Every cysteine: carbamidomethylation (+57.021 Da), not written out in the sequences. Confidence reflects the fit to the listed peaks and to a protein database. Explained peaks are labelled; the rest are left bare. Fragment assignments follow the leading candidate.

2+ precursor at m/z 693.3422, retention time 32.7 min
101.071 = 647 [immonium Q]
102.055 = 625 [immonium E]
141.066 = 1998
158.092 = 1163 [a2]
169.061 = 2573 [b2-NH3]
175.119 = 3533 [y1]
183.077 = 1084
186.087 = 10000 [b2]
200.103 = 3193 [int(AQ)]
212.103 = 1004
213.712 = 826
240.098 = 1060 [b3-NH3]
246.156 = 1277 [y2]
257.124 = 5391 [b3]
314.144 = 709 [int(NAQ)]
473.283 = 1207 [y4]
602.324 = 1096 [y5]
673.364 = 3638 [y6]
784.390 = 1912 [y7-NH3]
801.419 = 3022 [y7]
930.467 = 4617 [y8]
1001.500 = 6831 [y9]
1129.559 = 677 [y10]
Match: ANAQAEQAENLAR
Conf.: 99%
Mods: none; Formula: C55H92N20O22; Theoretical neutral mass: 1384.6695 Da; Precursor error: +0.2 ppm; Cleavages seen: 10 of 12; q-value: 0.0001; Measured neutral mass: 1384.670 Da

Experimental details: The origin of the sample is Microbacterium sp. LEw-1055. Experimental condition: strain: Viu22. Protease: trypsin. Instrument: Q Exactive HF.